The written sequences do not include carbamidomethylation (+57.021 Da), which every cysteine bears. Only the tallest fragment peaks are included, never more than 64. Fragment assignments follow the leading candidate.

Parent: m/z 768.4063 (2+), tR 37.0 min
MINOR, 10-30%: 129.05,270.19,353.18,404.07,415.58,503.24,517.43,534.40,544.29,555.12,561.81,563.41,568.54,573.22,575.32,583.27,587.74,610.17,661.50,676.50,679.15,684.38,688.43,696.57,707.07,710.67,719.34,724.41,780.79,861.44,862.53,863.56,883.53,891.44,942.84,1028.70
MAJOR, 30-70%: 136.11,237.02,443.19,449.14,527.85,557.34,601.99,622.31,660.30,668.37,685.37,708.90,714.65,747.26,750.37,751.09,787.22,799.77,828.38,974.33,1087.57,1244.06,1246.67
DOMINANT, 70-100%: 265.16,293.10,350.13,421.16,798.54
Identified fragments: {"404.07": "y(4)+", "747.26": "y(7)+", "861.44": "y(8)+", "974.33": "y(9)+", "1087.57": "y(10)+", "622.31": "y(12)++", "293.10": "b(2)+", "350.13": "b(3)+", "449.14": "b(4)+", "1246.67": "b(11)+", "544.29": "b(5)-H2O+", "265.16": "a(2)+", "421.16": "a(4)+"}
Suggested sequence: YEGVILNKSQNITG
Probability correct: 0.99
Elemental formula: C67H110N18O23
Theoretical neutral mass: 1534.7991 Da
Bonds covered: 8 of 13
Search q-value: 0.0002
Observed mass: 1534.798 Da
Residues the ladder does not order: Y1-E2, K8-Q10, I12-G14

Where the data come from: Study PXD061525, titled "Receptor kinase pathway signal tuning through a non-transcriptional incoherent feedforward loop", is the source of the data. The analysed material came from Arabidopsis thaliana. Experimental condition: treatment: CLE45 peptide; material: roots; dose: 20 nM; time: 3 h treatment; extract: anti-GFP immunoprecipitate, gel lane 15-250 kDa. Enzymatic digestion was performed using trypsin. Spectra were acquired on Orbitrap Fusion. Fragments were measured at unit resolution, so match them within 0.5 m/z.